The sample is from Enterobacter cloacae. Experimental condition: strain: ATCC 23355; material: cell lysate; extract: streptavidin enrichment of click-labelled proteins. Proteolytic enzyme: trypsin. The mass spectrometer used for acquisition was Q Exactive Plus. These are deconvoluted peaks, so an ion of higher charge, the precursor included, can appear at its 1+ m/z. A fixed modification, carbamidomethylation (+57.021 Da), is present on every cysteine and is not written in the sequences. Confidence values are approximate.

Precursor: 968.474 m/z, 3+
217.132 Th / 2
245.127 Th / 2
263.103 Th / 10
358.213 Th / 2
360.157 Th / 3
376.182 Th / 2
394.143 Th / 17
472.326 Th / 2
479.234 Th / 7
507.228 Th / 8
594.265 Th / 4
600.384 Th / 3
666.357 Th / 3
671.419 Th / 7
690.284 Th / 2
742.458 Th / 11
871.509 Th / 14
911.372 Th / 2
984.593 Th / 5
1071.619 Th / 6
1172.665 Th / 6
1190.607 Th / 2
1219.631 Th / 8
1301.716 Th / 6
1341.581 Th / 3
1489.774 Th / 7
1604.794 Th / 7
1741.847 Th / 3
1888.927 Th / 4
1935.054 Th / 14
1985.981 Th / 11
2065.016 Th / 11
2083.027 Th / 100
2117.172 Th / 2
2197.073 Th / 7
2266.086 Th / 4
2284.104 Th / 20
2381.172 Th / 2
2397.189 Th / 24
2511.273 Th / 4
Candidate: FDMIISNPPFHDGMETSLEAAQALIR (0.99)
Share of listed intensity explained: 87% | Observed mass: 2902.400 Da | Stretches of unproven order: F1-D2, G13-M14, A23-R26
Marked peaks:
217.132 Th / 2 "PF-CO internal"
245.127 Th / 2 "PF internal"
263.103 Th / 10 "b2"
358.213 Th / 2 "n/a"
360.157 Th / 3 "DMI internal"
376.182 Th / 2 "n/a"
394.143 Th / 17 "b3"
472.326 Th / 2 "y4"
479.234 Th / 7 "a4"
507.228 Th / 8 "b4"
594.265 Th / 4 "PPFHD internal"
600.384 Th / 3 "y5"
666.357 Th / 3 "n/a"
671.419 Th / 7 "y6"
690.284 Th / 2 "n/a"
742.458 Th / 11 "y7"
871.509 Th / 14 "y8"
911.372 Th / 2 "n/a"
984.593 Th / 5 "y9"
1071.619 Th / 6 "y10"
1172.665 Th / 6 "y11"
1190.607 Th / 2 "n/a"
1219.631 Th / 8 "n/a"
1301.716 Th / 6 "y12"
1341.581 Th / 3 "n/a"
1489.774 Th / 7 "y14"
1604.794 Th / 7 "y15"
1741.847 Th / 3 "y16"
1888.927 Th / 4 "y17"
1935.054 Th / 14 "n/a"
1985.981 Th / 11 "y18"
2065.016 Th / 11 "y19-H2O"
2083.027 Th / 100 "y19"
2117.172 Th / 2 "n/a"
2197.073 Th / 7 "y20"
2266.086 Th / 4 "y21-H2O"
2284.104 Th / 20 "y21"
2381.172 Th / 2 "n/a"
2397.189 Th / 24 "y22"
2511.273 Th / 4 "n/a"